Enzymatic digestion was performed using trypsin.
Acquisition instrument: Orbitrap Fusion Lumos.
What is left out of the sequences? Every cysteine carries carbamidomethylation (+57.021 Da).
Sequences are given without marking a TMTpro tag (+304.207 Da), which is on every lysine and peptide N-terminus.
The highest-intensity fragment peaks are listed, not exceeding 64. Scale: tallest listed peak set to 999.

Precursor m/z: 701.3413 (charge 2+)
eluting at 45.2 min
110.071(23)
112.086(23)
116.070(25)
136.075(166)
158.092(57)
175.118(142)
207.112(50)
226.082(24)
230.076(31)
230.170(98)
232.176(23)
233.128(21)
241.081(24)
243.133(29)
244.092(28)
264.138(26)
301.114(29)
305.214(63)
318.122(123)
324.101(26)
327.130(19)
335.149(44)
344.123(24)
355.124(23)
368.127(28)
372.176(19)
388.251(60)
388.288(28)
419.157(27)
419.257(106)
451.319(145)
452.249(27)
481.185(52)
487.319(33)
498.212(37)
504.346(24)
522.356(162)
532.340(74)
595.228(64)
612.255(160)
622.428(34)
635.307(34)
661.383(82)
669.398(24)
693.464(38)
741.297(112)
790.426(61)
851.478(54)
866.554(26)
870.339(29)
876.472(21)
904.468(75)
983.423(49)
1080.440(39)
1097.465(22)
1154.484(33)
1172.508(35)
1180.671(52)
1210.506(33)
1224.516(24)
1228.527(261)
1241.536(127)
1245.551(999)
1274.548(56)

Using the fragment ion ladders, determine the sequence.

Precursor record: m/z 701.3413 | charge 2+ | neutral mass 1400.668 Da.

Here is the y series, read from the C-terminus and starting from water plus a proton (19.018):
y1 175.118: +156.100 = R
y2 335.149: +160.031 = C(+57.02)
y3 498.212: +163.063 = Y
y4 612.255: +114.043 = N
y5 741.297: +129.042 = E
y6 870.339: +129.042 = E
y7 983.423: +113.084 = L/I
Gap between the last y ion and the whole peptide (MH+): 418.25 = N with the terminal +304.21

b series, N-terminal residue first, counted from a proton (1.007):
b1 419.257: +418.250 = N with the terminal +304.21
b2 532.340: +113.083 = L/I
b3 661.383: +129.043 = E
b4 790.426: +129.043 = E
b5 904.468: +114.042 = N
Taking water and the last b ion from MH+ leaves 479.20 = an open gap

The peptide matched here is NLEENYCR; its mass is calculated as 1400.668 Da. Telling L from I takes more than these masses.

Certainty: secure, 99%
Identified fragments: 175.12 y1+, 335.15 y2+, 498.21 y3+, 612.26 y4+, 741.30 y5+, 870.34 y6+, 983.42 y7+, 419.26 b1+, 532.34 b2+, 661.38 b3+, 790.43 b4+, 904.47 b5+, 158.09 y1-NH3+, 318.12 y2-NH3+, 481.19 y3-NH3+, 595.23 y4-NH3+, 504.35 a2+, 876.47 a5+, 372.18 LEE internal, 112.09 R-NH3 immonium, 136.08 Y immonium, 305.21 cleaved tag